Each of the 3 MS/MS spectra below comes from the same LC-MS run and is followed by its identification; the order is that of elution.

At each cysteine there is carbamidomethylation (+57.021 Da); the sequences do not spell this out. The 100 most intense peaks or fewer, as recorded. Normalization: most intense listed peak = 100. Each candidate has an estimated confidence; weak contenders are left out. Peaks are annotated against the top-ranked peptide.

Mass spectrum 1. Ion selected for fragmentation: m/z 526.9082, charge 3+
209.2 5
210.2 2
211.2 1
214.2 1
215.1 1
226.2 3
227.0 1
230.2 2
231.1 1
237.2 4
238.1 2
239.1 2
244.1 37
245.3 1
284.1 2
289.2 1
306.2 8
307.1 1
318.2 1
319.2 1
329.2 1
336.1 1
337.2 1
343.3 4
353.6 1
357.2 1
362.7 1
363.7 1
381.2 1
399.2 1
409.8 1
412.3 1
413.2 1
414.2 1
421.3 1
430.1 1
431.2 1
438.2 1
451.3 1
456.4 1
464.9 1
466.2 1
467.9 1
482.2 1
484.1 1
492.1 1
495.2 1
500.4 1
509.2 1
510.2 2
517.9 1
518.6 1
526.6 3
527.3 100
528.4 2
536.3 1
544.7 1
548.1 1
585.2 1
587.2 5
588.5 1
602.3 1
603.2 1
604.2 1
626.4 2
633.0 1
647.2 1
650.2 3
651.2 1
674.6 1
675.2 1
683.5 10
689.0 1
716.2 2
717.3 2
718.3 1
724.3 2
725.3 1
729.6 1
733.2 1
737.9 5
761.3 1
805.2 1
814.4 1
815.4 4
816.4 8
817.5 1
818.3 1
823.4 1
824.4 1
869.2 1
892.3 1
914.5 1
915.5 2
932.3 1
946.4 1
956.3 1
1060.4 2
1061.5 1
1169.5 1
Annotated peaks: y2 at 306.2, y3 at 421.3, y5 at 650.2, y7 2+ at 409.8, y10 2+ at 626.4, y11 2+ at 683.5, b2 at 214.2, b6 at 761.3, b6 2+ at 381.2, y5 isotope at 651.2
Best match: NVNYRNPANDDMR - confident
Chemical formula: C63H99N23O23S
Matched intensity: 10%
Cleavages seen: 6 of 12
Protein's organism: Bacillus subtilis

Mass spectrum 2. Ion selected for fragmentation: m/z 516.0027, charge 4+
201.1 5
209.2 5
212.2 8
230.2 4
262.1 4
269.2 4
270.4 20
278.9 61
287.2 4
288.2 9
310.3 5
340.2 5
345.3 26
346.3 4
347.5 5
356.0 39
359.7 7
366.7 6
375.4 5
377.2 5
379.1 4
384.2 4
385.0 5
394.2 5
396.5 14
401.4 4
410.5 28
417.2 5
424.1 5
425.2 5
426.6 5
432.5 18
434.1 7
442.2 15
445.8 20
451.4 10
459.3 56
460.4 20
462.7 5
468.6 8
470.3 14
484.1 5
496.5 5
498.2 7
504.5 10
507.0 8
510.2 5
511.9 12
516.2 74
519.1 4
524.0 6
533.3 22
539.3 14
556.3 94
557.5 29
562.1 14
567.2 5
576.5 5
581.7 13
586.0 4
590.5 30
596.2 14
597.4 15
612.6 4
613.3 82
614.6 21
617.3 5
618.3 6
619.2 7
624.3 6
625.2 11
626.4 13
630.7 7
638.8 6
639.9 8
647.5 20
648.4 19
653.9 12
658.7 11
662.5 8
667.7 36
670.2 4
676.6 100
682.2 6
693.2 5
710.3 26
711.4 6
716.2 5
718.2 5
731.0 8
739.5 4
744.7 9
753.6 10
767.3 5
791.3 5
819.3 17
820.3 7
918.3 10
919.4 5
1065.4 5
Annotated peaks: y2 at 288.2, y3 at 345.3, y4 at 459.3, y5 at 556.3, y5 2+ at 278.9, y6 at 613.3, y7 at 710.3, b6 at 625.2, b7 at 682.2, b8 at 819.3, b9 at 918.3, b10 at 1065.4, b10 2+ at 533.3, b11 2+ at 590.5, b12 3+ at 432.5, b13 2+ at 676.6, b15 2+ at 753.6, y6-NH3 at 596.2, b10 3+ or y7 2+ at 356.0, y4 isotope at 460.4, y7 isotope at 711.4, b8 isotope at 820.3, b9 isotope at 919.4
Best match: TADSHLGHVFNDGPGPNGLR - confident
Chemical formula: C88H133N29O29
Matched intensity: 48%
Cleavages seen: 13 of 19
Protein's organism: Bacillus subtilis

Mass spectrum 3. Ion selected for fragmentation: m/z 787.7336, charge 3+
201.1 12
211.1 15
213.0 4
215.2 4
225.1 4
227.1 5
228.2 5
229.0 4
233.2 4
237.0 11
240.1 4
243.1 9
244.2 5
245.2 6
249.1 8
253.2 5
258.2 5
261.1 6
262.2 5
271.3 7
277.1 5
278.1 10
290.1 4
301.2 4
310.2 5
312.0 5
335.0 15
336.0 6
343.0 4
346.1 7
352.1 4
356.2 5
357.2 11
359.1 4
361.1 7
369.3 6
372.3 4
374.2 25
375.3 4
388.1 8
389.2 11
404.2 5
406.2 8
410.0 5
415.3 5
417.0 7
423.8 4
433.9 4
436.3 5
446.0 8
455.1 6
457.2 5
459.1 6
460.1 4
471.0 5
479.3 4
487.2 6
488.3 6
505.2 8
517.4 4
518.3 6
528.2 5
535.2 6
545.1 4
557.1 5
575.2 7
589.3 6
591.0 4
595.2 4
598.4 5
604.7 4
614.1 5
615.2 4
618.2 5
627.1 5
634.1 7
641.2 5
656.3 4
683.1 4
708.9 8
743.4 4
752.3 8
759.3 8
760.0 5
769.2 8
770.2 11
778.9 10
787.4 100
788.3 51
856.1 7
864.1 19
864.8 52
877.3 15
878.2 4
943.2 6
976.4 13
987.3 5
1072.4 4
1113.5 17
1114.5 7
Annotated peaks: y4 at 404.2, y5 at 505.2, y8 at 877.3, y9 at 976.4, y10 at 1113.5, y10 2+ at 557.1, y13 2+ at 759.3, b2 at 201.1, b5 at 535.2, y5-H2O at 487.2, b3-H2O at 346.1, y15 2+ or b15 2+ at 864.8, y8 isotope at 878.2, y10 isotope at 1114.5
Best match: VTYNGVPIYIQHVNEETGTAR - confident
Chemical formula: C104H161N29O34
Matched intensity: 20%
Cleavages seen: 8 of 20
Protein's organism: Bacillus subtilis

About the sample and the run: Organism(s): Bacillus subtilis subsp. subtilis NCIB 3610 = ATCC 6051 = DSM 10. Conditions of this sample: strain: NCIB 3610; material: pellicle biofilm cells; time: 32 h. The proteins were cleaved with trypsin. Precursors were fragmented using HCD. Expect fragment mass errors of up to 0.5 m/z.